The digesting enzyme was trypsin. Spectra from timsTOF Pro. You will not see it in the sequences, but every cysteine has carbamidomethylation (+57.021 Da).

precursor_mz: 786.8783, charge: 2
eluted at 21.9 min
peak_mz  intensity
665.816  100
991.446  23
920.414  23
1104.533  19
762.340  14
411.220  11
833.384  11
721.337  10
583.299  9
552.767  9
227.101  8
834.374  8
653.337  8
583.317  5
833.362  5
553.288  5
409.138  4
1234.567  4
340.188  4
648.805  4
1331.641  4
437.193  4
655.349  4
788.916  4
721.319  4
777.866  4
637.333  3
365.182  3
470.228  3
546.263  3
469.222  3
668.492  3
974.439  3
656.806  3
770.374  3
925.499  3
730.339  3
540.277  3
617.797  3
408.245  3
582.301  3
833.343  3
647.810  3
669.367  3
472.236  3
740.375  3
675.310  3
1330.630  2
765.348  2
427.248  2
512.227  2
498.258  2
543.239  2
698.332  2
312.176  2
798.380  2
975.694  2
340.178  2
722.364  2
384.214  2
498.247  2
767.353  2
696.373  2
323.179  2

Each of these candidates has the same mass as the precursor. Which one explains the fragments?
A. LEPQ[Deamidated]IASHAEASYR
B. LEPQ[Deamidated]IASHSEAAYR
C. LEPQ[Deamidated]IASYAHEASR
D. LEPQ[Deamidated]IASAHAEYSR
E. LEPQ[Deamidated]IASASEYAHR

E, LEPQ[Deamidated]IASASEYAHR. A count of matched b and y ions gives 11 for A, 11 for B, 11 for C, 12 for D and 14 for E.

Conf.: 98%
Peak identities: y_2 312.18, y_4 546.26, y_5 675.31, y_6 762.34, y_7 833.38, y_8 920.41, y_9 991.45, y_10 1104.53, y_10^2 552.77, y_12 1330.63, y_12^2 665.82, y_13^2 730.34, b_3 340.19, b_4 469.22, b_5 582.30, b_6 653.34, b_7 740.38, y_9-17 974.44, y_12-18^2 656.81, y_13-18^2 721.34, b_7-18 722.36, p-18^2 777.87, int EP 227.10, int PQ[Deamidated]IA 411.22, int PQ[Deamidated]IAS 498.25, y_12+i 1331.64